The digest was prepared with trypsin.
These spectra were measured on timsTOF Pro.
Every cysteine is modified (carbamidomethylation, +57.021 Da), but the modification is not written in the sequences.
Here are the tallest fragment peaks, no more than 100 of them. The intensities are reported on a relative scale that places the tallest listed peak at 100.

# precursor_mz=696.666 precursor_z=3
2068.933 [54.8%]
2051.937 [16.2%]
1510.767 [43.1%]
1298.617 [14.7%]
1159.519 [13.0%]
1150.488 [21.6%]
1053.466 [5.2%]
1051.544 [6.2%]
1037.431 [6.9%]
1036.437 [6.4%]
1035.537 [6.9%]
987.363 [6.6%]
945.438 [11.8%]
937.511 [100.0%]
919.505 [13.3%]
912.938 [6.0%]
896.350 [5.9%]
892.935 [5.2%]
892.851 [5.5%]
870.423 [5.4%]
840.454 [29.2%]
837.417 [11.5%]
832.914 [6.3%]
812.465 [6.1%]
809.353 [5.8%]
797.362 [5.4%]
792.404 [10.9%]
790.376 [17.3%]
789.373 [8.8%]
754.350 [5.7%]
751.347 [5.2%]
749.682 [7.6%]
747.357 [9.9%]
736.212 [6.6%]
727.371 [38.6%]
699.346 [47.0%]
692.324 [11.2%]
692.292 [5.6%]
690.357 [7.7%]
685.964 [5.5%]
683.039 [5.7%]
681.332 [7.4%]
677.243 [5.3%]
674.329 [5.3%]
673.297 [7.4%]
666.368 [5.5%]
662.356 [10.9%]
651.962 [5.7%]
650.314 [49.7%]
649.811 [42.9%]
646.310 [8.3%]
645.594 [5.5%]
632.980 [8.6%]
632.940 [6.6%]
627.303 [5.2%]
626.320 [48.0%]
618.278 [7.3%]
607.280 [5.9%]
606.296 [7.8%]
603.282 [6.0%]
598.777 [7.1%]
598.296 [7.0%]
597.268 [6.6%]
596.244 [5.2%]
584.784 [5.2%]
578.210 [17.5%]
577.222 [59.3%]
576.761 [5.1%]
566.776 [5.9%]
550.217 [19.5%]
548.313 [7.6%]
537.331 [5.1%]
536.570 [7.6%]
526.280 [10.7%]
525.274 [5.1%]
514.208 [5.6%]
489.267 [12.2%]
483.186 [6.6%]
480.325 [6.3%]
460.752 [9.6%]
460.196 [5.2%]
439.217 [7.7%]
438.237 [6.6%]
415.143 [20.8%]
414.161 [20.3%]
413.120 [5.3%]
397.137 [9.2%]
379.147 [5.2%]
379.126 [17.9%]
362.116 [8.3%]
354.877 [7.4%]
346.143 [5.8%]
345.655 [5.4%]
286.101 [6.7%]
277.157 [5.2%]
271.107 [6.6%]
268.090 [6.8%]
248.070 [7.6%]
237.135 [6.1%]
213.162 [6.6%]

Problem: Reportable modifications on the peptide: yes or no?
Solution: Yes, modified as follows: cyclisation to pyroglutamate on the N-terminus.

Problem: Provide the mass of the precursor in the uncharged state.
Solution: The m/z less the proton mass (1.00728), all multiplied by 3, is 2086.976 Da.

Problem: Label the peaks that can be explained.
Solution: 489.267 = y4, 626.320 = y5 +H, 727.371 = y6 +T, 840.454 = y7 +L, 937.511 = y8 +P, 1051.544 = y9 +N, 526.280 = y9++, 606.296 = y10++ +C, 1298.617 = y11 +S, 649.811 = y11++, 699.346 = y12++ +V, 1510.767 = y13 +L, 837.417 = y14++ +Y, 286.101 = b3 +[-17.0265]-QSS, 415.143 = b4 +E, 578.210 = b5 +Y, 1037.431 = b9, 919.505 = y8-H2O, 892.935 = y15-H2O++, 268.090 = b3-H2O, 397.137 = b4-H2O, 550.217 = a5, 237.135 = int HV, 248.070 = int SC, 362.116 = int SCN, 650.314 = y11++ M+1

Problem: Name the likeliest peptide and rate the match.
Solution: [-17.0265]-QSSEYLVSCNPLTHVNEK (confidence 90%)

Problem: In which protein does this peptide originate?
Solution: Fibronectin (LOC110528732, A0A8K9XWQ9, Oncorhynchus mykiss), residues 2230 to 2247 (shared; other genes: 1).

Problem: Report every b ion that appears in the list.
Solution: b3, b4, b5 and b9.